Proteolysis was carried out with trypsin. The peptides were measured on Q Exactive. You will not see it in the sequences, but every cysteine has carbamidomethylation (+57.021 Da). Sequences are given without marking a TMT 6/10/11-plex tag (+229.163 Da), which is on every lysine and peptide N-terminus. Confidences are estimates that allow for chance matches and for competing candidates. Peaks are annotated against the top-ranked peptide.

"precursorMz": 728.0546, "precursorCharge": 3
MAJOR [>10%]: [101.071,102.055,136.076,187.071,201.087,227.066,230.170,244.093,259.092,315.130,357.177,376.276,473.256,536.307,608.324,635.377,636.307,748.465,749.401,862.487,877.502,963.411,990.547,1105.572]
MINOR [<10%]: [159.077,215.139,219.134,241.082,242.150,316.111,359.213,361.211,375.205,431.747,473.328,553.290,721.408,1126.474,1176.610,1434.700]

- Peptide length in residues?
  Its length is 14 residues.

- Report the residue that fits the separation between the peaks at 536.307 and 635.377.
  Spacing 99.070 -> valine (V), residue mass 99.068.

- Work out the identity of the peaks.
  101.071 Q immonium | 102.055 E immonium | 136.076 Y immonium | 159.077 int. DA-28 | 187.071 int. DA | 201.087 int. AE | 230.170 intact tag | 241.082 int. EE-18 | 242.150 int. IQ | 244.093 int. QD | 259.092 int. EE | 315.130 int. QDA | 316.111 int. DAE | 357.177 int. IQD | 359.213 b(1) | 376.276 y(1) | 473.256 b(2) | 536.307 y(2) | 608.324 a(3) | 635.377 y(3) | 721.408 a(4) | 748.465 y(4) | 749.401 b(4) | 862.487 b(5) | 877.502 y(5) | 990.547 b(6) | 1105.572 b(7) | 1176.610 b(8) | 1434.700 b(10)

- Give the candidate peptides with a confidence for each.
  ENYLIQDAEEIVCK
Conf.: almost certain

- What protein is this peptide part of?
  Complement factor H (CFH, Q28085), residues 841 to 854; number of other genes with the same peptide: 1.

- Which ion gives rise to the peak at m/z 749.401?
  The peak at m/z 749.401 is b(4): the first 4 residues (ENYL), charge 1+.